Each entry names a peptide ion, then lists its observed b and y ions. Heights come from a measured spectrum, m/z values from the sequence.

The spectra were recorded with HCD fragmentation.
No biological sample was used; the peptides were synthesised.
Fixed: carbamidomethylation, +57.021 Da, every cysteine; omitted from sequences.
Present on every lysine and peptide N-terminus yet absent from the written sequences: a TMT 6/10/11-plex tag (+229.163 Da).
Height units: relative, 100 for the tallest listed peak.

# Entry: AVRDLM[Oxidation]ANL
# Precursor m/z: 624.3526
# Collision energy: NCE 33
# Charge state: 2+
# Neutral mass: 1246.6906
- (132.102) 5 (y1)
- (246.145) 25 (y2)
- (301.207) 24 (b1)
- (317.182) 6 (y3)
- (336.206) 69 (b4++)
- (392.748) 11 (b5++)
- (400.276) 7 (b2)
- (464.217) 2 (y4)
- (466.265) 21 (b6++)
- (474.253) 1 (y8++)
- (501.784) 13 (b7++)
- (556.377) 3 (b3)
- (558.805) 100 (b8++)
- (577.301) 7 (y5)
- (671.404) 20 (b4)
- (784.488) 3 (b5)
- (931.523) 3 (b6)
- (947.498) 10 (y8)
- (1002.560) 2 (b7)

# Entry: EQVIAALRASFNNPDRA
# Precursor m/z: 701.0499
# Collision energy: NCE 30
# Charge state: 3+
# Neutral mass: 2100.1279
- (246.156) 100 (y2)
- (359.213) 14 (b1)
- (458.236) 12 (y4)
- (487.271) 9 (b2)
- (555.845) 24 (b8++)
- (572.279) 6 (y5)
- (586.340) 19 (b3)
- (591.364) 7 (b9++)
- (634.880) 7 (b10++)
- (686.322) 7 (y6)
- (699.424) 14 (b4)
- (708.414) 7 (b11++)
- (758.405) 7 (y14++)
- (765.435) 19 (b12++)
- (770.461) 13 (b5)
- (807.939) 8 (y15++)
- (822.457) 40 (b13++)
- (833.390) 5 (y7)
- (841.498) 16 (b6)
- (871.968) 20 (y16++)
- (920.422) 11 (y8)
- (928.497) 88 (b15++)
- (954.582) 3 (b7)
- (991.459) 15 (y9)

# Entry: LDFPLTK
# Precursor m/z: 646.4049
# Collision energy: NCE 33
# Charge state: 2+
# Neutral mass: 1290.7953
- (343.254) 26 (b1)
- (376.276) 18 (y1)
- (458.281) 100 (b2)
- (477.323) 14 (y2)
- (590.407) 4 (y3)
- (605.350) 31 (b3)
- (687.460) 44 (y4)
- (702.402) 3 (b4)
- (815.486) 4 (b5)
- (834.529) 28 (y5)
- (916.534) 3 (b6)
- (949.556) 10 (y6)